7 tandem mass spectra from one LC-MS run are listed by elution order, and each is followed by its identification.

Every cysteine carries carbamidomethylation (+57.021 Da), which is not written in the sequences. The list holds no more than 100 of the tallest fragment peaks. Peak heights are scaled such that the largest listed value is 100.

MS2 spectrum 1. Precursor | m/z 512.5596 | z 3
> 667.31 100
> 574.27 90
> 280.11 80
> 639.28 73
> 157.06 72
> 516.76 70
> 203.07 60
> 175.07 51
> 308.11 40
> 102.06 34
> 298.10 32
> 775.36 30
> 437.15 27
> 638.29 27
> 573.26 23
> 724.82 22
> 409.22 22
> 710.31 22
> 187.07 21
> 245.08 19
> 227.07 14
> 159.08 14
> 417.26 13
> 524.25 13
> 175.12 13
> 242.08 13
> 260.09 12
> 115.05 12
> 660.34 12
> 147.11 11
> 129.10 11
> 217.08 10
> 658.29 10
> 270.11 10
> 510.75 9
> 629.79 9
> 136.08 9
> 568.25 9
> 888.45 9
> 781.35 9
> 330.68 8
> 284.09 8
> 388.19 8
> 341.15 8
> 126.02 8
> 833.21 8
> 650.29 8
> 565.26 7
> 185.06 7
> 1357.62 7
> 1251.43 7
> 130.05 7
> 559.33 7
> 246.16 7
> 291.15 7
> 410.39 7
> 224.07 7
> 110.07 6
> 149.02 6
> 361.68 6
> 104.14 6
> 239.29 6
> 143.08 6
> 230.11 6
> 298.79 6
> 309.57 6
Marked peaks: 147.11 [y1 +K], 417.26 [y3 +NR], 660.34 [y5 +QD], 330.68 [y5^2], 775.36 [y6 +D], 388.19 [y6^2], 888.45 [y7 +L], 516.76 [y9^2 +GS], 574.27 [y10^2 +D], 667.31 [y12^2 +GE], 724.82 [y13^2 +D], 203.07 [b2 +SD], 260.09 [b3 +G], 129.10 [y1-18], 565.26 [y10-18^2], 629.79 [y11-18^2], 658.29 [y12-18^2], 185.06 [b2-18], 242.08 [b3-18], 175.07 [a2], 159.08 [internal GE-28], 187.07 [internal GE], 217.08 [internal ED-28], 227.07 [internal ED-18], 245.08 [internal ED], 102.06 [immonium E]
Ranking:
  SDGEDGSLDQDNRK (confidence 0.99)
PTMs: none
Monoisotopic mass: 1534.6496 Da
Share of listed intensity explained: 51%
Protein: Actin-binding LIM protein 2 (ABLIM2, Q6H8Q1)
Protein positions: 446-459
Species: Homo sapiens
Measured neutral mass: 1534.657 Da
Order taken from the database: G6-S7, Q10-D11, N12-R13

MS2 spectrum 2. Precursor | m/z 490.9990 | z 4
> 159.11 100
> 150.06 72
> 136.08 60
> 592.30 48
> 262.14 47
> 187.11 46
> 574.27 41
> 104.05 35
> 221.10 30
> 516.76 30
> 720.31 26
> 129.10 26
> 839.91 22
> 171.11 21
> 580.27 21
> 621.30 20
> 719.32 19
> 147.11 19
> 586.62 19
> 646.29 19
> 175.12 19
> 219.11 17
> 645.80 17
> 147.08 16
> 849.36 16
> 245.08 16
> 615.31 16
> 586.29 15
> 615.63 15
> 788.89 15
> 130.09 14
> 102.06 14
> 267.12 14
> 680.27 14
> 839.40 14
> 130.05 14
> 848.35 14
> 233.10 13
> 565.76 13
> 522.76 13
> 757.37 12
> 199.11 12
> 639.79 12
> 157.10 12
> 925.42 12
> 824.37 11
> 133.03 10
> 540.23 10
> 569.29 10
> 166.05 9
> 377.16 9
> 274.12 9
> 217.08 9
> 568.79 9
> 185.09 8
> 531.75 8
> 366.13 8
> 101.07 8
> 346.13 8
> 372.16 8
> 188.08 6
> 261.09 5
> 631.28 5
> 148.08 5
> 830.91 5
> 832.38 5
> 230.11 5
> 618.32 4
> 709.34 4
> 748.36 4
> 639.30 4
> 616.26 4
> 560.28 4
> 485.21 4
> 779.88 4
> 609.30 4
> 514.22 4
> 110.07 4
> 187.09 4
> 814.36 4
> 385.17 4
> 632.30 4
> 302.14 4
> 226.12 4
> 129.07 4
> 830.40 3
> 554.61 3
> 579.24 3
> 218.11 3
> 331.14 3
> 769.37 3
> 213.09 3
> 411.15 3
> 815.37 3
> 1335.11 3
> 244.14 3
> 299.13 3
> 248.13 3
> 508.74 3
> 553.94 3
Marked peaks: 147.11 [y1 +K], 262.14 [y2 +D], 377.16 [y3 +D], 540.23 [y4 +Y], 639.30 [y5 +V], 824.37 [y7 +GQ], 925.42 [y8 +T], 531.75 [y9^2 +H], 788.89 [y14^2], 839.40 [y15^2 +T], 592.30 [y16^3 +P], 621.30 [y17^3 +S], 187.11 [b2 +VS], 129.10 [y1-18], 130.09 [y1-17], 779.88 [y14-18^2], 830.40 [y15-18^2], 830.91 [y15-17^2], 159.11 [a2], 385.17 [internal PTGE], 101.07 [immonium Q], 102.06 [immonium E], 110.07 [immonium H], 136.08 [immonium Y]
Ranking:
  VSPTGEKVTHTGQVYDDK (confidence 0.99)
PTMs: none
Monoisotopic mass: 1959.9538 Da
Share of listed intensity explained: 37%
Protein: NADH dehydrogenase [ubiquinone] iron-sulfur protein 6, mitochondrial (NDUFS6, O75380)
Protein positions: 32-49
Species: Homo sapiens
Measured neutral mass: 1959.967 Da
Order taken from the database: G5-T9, G12-Q13

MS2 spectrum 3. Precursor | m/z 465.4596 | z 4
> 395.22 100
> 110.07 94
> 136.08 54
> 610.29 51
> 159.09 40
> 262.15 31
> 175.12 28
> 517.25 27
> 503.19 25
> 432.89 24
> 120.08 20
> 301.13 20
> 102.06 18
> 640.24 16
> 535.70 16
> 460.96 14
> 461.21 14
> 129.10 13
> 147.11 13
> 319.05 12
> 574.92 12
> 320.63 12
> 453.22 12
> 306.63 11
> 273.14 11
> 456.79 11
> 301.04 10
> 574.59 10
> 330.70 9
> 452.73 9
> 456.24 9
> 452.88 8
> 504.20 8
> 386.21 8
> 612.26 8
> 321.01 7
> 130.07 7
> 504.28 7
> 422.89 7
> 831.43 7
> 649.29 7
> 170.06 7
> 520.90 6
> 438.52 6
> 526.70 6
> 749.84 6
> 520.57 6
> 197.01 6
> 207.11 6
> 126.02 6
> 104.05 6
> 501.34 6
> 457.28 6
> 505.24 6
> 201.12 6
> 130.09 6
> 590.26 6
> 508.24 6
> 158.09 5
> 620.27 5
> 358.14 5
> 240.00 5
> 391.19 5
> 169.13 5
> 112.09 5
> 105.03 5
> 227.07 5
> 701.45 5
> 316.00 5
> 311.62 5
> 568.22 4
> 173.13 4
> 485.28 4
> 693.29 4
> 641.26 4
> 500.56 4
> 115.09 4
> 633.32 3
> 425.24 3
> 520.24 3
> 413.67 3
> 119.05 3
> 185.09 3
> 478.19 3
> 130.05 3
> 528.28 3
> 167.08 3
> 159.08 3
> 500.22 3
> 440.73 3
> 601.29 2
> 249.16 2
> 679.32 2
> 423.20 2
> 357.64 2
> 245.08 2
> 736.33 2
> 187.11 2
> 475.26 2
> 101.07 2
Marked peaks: 175.12 [y1 +R], 262.15 [y2 +S], 391.19 [y3 +E], 504.28 [y4 +L], 330.70 [y5^2 +R], 395.22 [y6^2 +E], 452.73 [y7^2 +D], 517.25 [y8^2 +E], 610.29 [y9^2 +W], 452.88 [y10^3 +H], 736.33 [y11^2 +D], 520.24 [y12^3 +S], 574.59 [y13^3 +Y], 301.13 [b2 +HY], 503.19 [b4 +SD], 640.24 [b5 +H], 320.63 [b5^2], 413.67 [b6^2 +W], 478.19 [b7^2 +E], 535.70 [b8^2 +D], 158.09 [y1-17], 386.21 [y6-18^2], 508.24 [y8-18^2], 601.29 [y9-18^2], 311.62 [b5-18^2], 526.70 [b8-18^2], 273.14 [a2], 612.26 [a5], 460.96 [precursor-18^4], 461.21 [precursor-17^4], 227.07 [internal ED-18], 245.08 [internal ED], 528.28 [internal ERLE], 568.22 [internal DHWE], 102.06 [immonium E], 110.07 [immonium H], 112.09 [immonium R-17], 136.08 [immonium Y], 159.09 [immonium W], 453.22 [y10^3 isotope], 574.92 [y13^3 isotope]
Ranking:
  HYSDHWEDERLESR (confidence 0.99)
PTMs: none
Monoisotopic mass: 1857.8030 Da
Share of listed intensity explained: 67%
Protein: Histone-lysine N-methyltransferase SETD2 (SETD2, Q9BYW2)
Protein positions: 1096-1109
Species: Homo sapiens
Measured neutral mass: 1857.809 Da
Order taken from the database: none

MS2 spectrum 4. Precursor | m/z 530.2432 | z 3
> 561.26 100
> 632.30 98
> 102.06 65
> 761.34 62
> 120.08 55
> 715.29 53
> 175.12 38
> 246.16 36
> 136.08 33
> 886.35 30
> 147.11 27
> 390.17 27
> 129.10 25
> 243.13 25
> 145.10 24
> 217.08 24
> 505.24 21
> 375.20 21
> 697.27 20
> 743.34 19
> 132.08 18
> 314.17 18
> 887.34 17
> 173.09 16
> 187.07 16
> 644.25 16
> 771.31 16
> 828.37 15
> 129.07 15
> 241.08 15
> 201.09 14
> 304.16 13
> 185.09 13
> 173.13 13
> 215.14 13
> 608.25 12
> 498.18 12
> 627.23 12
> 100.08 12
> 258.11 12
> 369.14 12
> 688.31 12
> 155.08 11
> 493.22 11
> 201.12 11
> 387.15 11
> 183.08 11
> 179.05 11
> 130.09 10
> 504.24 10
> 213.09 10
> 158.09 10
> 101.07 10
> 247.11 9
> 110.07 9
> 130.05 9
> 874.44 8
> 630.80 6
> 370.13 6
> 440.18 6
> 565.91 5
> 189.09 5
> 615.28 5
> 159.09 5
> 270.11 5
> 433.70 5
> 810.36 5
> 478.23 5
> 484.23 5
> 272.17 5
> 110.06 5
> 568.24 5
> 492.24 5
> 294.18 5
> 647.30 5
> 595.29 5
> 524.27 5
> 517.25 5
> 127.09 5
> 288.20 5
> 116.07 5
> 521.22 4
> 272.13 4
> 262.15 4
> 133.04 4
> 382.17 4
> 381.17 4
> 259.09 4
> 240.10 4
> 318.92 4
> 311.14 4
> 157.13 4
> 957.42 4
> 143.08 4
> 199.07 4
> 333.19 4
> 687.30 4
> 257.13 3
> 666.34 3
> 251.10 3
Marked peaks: 175.12 [y1 +R], 246.16 [y2 +A], 375.20 [y3 +E], 504.24 [y4 +E], 561.26 [y5 +G], 632.30 [y6 +A], 761.34 [y7 +E], 874.44 [y8 +L], 258.11 [b2 +QE], 387.15 [b3 +E], 644.25 [b6 +EAG], 715.29 [b7 +A], 828.37 [b8 +L], 957.42 [b9 +E], 158.09 [y1-17], 272.13 [y5-18^2], 615.28 [y6-17], 743.34 [y7-18], 240.10 [b2-18], 241.08 [b2-17], 369.14 [b3-18], 370.13 [b3-17], 498.18 [b4-18], 627.23 [b6-17], 697.27 [b7-18], 810.36 [b8-18], 101.07 [a1], 687.30 [a7], 129.07 [internal AG], 173.09 [internal EA-28], 183.08 [internal EA-18], 187.07 [internal GE], 201.09 [internal EA], 215.14 [internal LE-28], 243.13 [internal LE], 259.09 [internal EE], 314.17 [internal ALE], 102.06 [immonium E]
Ranking:
  QEEEAGALEAGEEAR (confidence 0.99)
PTMs: none
Monoisotopic mass: 1587.7013 Da
Share of listed intensity explained: 56%
Protein: Myosin-14 (MYH14, Q7Z406)
Protein positions: 1397-1411
Species: Homo sapiens
Measured neutral mass: 1587.708 Da
Order taken from the database: Q1-E2, E4-G6

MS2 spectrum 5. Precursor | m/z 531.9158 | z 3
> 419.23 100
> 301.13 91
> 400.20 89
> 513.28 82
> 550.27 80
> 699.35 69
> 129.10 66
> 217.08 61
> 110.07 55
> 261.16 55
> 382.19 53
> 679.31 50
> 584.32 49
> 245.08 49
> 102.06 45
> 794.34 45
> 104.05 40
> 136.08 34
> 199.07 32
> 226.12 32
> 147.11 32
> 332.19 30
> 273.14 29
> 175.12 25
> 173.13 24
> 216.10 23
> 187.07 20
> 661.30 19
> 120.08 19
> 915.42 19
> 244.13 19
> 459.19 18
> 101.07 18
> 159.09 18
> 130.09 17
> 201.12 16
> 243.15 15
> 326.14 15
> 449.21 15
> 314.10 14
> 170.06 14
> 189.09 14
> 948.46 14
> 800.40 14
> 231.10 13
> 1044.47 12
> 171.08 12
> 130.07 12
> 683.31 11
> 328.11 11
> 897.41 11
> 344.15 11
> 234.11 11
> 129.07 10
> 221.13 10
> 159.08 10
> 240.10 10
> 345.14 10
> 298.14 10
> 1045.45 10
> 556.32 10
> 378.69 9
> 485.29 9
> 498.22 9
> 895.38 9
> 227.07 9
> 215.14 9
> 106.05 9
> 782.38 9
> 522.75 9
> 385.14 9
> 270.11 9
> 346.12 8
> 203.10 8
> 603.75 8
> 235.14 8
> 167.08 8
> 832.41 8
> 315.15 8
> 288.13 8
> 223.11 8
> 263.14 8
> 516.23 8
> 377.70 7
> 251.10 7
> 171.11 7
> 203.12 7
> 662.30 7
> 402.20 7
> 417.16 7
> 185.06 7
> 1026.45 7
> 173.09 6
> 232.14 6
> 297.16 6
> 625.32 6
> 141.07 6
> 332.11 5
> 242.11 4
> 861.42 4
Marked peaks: 147.11 [y1 +K], 261.16 [y2 +N], 332.19 [y3 +A], 419.23 [y4 +S], 550.27 [y5 +M], 679.31 [y6 +E], 794.34 [y7 +D], 301.13 [b2 +HY], 400.20 [b3 +V], 513.28 [b4 +I], 584.32 [b5 +A], 699.35 [b6 +D], 800.40 [b7 +T], 915.42 [b8 +D], 1044.47 [b9 +E], 129.10 [y1-18], 130.09 [y1-17], 244.13 [y2-17], 402.20 [y4-17], 661.30 [y6-18], 382.19 [b3-18], 897.41 [b8-18], 449.21 [b8-18^2], 1026.45 [b9-18], 273.14 [a2], 485.29 [a4], 556.32 [a5], 141.07 [internal SA-18], 159.08 [internal SA], 187.07 [internal AD], 189.09 [internal DT-28], 199.07 [internal DT-18], 217.08 [internal DT], 227.07 [internal DE-18], 235.14 [internal YV-28], 245.08 [internal DE], 263.14 [internal YV], 314.10 [internal DTD-18], 328.11 [internal TDE-18], 332.11 [internal DTD], 346.12 [internal TDE], 102.06 [immonium E], 104.05 [immonium M], 110.07 [immonium H], 136.08 [immonium Y]
Ranking:
  HYVIADTDEMSANK (confidence 0.99)
PTMs: none
Monoisotopic mass: 1592.7141 Da
Share of listed intensity explained: 71%
Protein: UDP-N-acetylglucosamine transferase subunit ALG14 (ALG14, Q96F25)
Protein positions: 67-80
Species: Homo sapiens
Measured neutral mass: 1592.726 Da
Order taken from the database: H1-Y2

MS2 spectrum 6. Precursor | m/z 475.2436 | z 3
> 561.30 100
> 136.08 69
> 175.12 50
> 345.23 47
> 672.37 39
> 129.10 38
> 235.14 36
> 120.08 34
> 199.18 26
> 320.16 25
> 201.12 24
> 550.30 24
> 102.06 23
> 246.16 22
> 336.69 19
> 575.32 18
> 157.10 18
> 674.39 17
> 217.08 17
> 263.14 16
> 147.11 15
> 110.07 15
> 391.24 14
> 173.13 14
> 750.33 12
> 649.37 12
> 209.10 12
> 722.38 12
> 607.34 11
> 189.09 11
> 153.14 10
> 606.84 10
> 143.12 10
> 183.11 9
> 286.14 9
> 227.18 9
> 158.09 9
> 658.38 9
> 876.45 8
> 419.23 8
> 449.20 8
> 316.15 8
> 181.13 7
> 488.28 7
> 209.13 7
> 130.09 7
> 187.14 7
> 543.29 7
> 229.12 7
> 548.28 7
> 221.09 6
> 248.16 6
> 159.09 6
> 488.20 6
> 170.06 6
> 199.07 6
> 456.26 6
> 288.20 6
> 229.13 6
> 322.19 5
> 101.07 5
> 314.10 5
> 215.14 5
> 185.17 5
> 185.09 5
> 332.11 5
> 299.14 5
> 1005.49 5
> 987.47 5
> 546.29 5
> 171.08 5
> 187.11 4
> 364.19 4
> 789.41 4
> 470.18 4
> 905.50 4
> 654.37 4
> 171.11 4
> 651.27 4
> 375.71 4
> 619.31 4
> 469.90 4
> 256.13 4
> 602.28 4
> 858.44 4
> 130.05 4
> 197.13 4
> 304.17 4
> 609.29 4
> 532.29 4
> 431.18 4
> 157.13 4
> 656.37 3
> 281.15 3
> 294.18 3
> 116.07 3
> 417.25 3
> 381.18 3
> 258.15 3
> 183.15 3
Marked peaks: 175.12 [y1 +R], 246.16 [y2 +A], 345.23 [y3 +V], 561.30 [y5 +SE], 281.15 [y5^2], 674.39 [y6 +L], 789.41 [y7 +D], 876.45 [y8 +S], 1005.49 [y9 +E], 263.14 [b2 +VY], 320.16 [b3 +G], 419.23 [b4 +V], 548.28 [b5 +E], 750.33 [b7 +SD], 158.09 [y1-17], 229.13 [y2-17], 456.26 [y4-18], 543.29 [y5-18], 858.44 [y8-18], 987.47 [y9-18], 235.14 [a2], 391.24 [a4], 286.14 [internal GVE], 314.10 [internal ESD-18], 316.15 [internal VES], 332.11 [internal ESD], 449.20 [internal YGVE], 102.06 [immonium E], 136.08 [immonium Y]
Ranking:
  VYGVESDLSEVAR (confidence 0.99)
PTMs: none
Monoisotopic mass: 1422.6991 Da
Share of listed intensity explained: 46%
Protein: Diphosphomevalonate decarboxylase (MVD, P53602)
Protein positions: 141-153
Species: Homo sapiens
Measured neutral mass: 1422.709 Da
Order taken from the database: V1-Y2, S9-E10

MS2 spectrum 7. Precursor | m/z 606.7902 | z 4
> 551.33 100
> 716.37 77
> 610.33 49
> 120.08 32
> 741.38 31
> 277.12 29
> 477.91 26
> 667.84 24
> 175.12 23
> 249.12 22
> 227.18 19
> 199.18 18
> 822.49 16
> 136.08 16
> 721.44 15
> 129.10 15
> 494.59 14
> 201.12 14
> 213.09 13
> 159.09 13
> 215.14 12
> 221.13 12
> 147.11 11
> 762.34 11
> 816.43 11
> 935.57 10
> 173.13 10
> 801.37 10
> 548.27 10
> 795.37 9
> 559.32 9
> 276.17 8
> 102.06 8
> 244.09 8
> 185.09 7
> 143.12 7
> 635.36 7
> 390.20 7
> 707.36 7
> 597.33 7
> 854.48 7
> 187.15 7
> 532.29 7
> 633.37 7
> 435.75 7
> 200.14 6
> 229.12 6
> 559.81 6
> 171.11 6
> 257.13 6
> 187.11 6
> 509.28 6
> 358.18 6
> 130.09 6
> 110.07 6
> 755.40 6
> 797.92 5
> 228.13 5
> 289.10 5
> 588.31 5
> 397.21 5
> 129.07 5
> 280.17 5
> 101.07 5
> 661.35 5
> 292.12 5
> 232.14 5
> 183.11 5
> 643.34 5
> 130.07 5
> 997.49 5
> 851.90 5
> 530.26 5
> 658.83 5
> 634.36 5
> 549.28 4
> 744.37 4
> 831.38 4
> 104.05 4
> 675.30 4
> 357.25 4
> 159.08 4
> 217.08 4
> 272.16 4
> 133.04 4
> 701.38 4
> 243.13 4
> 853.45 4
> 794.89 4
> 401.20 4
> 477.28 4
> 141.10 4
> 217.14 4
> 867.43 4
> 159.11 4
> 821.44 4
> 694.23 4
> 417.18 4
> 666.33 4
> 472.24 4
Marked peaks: 175.12 [y1 +R], 280.17 [y4^2 +RVE], 435.75 [y7^2 +PVD], 509.28 [y8^2 +F], 559.81 [y9^2 +T], 610.33 [y10^2 +T], 667.84 [y11^2 +D], 716.37 [y12^2 +P], 477.91 [y12^3], 816.43 [y14^2 +SL], 159.08 [b2 +GT], 694.23 [b6], 853.45 [y7-17], 658.83 [y11-18^2], 707.36 [y12-18^2], 101.07 [immonium Q], 102.06 [immonium E], 120.08 [immonium F], 133.04 [immonium C(cam)]
Ranking:
  GTCQCSVSLPDTTFPVDRVER (confidence 0.99)
PTMs: only the fixed ones
Monoisotopic mass: 2423.1209 Da
Share of listed intensity explained: 29%
Protein: Olfactomedin-4 (OLFM4, Q6UX06)
Protein positions: 81-101
Species: Homo sapiens
Measured neutral mass: 2423.132 Da
Order taken from the database: G1-T2, C3-S6, S8-L9, P15-D17, R18-E20

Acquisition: Sampled organism(s): Homo sapiens. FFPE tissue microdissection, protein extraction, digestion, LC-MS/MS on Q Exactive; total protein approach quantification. The sample: material: colorectal tissue, microdissected cells (FFPE); clinical group: adenoma. Proteins were proteolysed with trypsin. Dissociation method: HCD.